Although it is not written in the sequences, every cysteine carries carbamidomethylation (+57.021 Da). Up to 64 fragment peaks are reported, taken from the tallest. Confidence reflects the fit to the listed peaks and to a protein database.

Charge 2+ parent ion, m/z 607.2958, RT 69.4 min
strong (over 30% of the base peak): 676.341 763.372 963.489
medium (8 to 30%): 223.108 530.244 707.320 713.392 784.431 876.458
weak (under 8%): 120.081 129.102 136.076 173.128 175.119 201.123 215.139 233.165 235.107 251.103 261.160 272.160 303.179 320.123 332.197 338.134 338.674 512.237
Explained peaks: [(175.119, "y1"), (303.179, "y2"), (676.341, "y5"), (338.674, "y5^2"), (763.372, "y6"), (876.458, "y7"), (963.489, "y8"), (251.103, "b2"), (338.134, "b3"), (320.123, "b3-H2O"), (223.108, "a2"), (173.128, "SL-CO internal"), (201.123, "SL internal"), (120.081, "Imm-F"), (136.076, "Imm-Y")]
Matches:
1. SYSLSPFEQR (confident)
Modifications: none
Chemical formula: C54H80N14O18
Calculated mass: 1212.5775 Da
Precursor error: -0.4 ppm
Protein: Cytochrome b-c1 complex subunit 8 (UQCRQ, O14949)
Organism: Homo sapiens
Peptide ends: one end was not made by the enzyme
Stretches of unproven order: S1-Y2, P6-E8

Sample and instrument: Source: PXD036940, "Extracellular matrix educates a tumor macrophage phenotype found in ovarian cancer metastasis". Taxonomy: Homo sapiens. enzyme=trypsin. Acquired on Q Exactive.